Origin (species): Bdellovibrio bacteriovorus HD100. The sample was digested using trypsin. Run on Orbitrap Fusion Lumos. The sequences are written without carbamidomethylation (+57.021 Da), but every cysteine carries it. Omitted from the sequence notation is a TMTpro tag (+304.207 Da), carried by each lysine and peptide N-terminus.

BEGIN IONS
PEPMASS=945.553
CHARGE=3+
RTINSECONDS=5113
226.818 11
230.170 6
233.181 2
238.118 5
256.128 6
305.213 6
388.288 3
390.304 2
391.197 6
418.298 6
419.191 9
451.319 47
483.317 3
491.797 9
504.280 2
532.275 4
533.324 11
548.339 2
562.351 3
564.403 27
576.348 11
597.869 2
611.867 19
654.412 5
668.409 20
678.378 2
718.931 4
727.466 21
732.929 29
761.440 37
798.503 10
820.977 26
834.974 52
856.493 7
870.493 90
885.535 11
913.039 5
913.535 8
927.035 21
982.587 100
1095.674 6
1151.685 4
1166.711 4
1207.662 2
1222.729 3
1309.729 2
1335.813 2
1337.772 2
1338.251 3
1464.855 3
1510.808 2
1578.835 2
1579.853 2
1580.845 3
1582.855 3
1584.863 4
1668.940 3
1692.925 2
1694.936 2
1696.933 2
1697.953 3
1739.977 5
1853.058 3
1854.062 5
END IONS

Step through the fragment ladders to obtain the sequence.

The precursor appears at m/z 945.553 with charge 3+; its neutral mass is 2833.637 Da.

y ions in order from the C-terminus, measured from water plus a proton (19.018):
y1 451.319: +432.301 = K(+304.21)
y2 564.403: +113.084 = L/I
y3 727.466: +163.063 = Y
y4 798.503: +71.037 = A
y5 885.535: +87.032 = S
y6 982.587: +97.052 = P
y7 1095.674: +113.087 = L/I
y8 1166.711: +71.037 = A
Going from the last y ion to the whole peptide (MH+): 1667.93 = a gap of unknown composition

b series, N-terminal end first, starting from the mass of a proton (1.007):
b1 418.298: +417.291 = L/I with the terminal +304.21
b2 533.324: +115.026 = D
b(n) 1151.685: +618.361 = a gap of unknown composition
b(n) 1222.729: +71.044 = A
b(n) 1335.813: +113.084 = L/I
b(n) 1464.855: +129.042 = E
b(n) 1668.940: +204.085 = a mass that would fit F + G
b(n) 1739.977: +71.037 = A
b(n) 1853.058: +113.081 = L/I

These steps get as far as LD<618.361>ALE<204.085>ALPSAYLK, leaving the gaps open. L = Leu or Ile.

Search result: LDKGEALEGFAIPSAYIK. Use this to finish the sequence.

K(+304.21)GE accounts for the 618.361 gap (calc. 618.366).
GF accounts for the 204.085 gap (calc. 204.090).
Total: 2833.641 Da calculated, 2833.637 Da from the precursor.

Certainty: 0.99
Identified fragments: 982.587 -> y_6, 870.493 -> b_11++, 834.974 -> b_10++, 451.319 -> y_1, 761.440 -> b_9++, 732.929 -> b_8++, 564.403 -> y_2, 727.466 -> y_3, 927.035 -> b_12++, 668.409 -> b_7++, 611.867 -> b_6++, 576.348 -> b_5++, 533.324 -> b_2, 885.535 -> y_5, 798.503 -> y_4, 491.797 -> y_6++, 419.191 -> internal PSAY, 418.298 -> b_1, 256.128 -> internal PSA, 1095.674 -> y_7, 305.213 -> whole tag, 1739.977 -> b_11, 1854.062 -> b_12 iso1, 238.118 -> internal PSA-H2O, 1151.685 -> b_5, 532.275 -> internal PSAYI, 1166.711 -> y_8, 1222.729 -> b_6, 1464.855 -> b_8, 1668.940 -> b_10, 1853.058 -> b_12, 483.317 -> b_3++, 1335.813 -> b_7, 548.339 -> y_7++, 390.304 -> a_1